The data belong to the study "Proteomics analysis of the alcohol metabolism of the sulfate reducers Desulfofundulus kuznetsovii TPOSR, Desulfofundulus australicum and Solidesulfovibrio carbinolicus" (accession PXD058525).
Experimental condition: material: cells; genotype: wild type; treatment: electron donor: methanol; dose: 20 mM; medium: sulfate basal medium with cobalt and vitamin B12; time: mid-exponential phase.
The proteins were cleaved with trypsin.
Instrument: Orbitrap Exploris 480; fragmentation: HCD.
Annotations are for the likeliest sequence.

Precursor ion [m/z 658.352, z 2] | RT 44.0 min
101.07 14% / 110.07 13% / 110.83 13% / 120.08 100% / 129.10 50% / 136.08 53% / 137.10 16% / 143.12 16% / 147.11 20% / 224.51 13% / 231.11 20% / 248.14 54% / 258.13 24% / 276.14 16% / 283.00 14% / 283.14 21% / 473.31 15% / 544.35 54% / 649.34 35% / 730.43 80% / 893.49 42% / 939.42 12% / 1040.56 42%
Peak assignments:
m/z 147.11: y1 +K
m/z 473.31: y4 +NVL
m/z 544.35: y5 +A
m/z 730.43: y6 +W
m/z 893.49: y7 +Y
m/z 1040.56: y8 +F
m/z 276.14: b2 +QF
m/z 129.10: y1-H2O
m/z 258.13: b2-H2O
m/z 939.42: b7-H2O
m/z 101.07: a1
m/z 248.14: a2
m/z 649.34: precursor-H2O(2+)
m/z 120.08: imm. F
m/z 136.08: imm. Y
Match: QFFYWANVLK
Confidence: 99%
Competing matches: n/a
Mods: none; Elemental formula: C67H90N14O14; Explained intensity: 83%; Bond coverage: 6 of 9; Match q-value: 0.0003; Residues whose order the peaks leave open: Q1-F2, N7-L9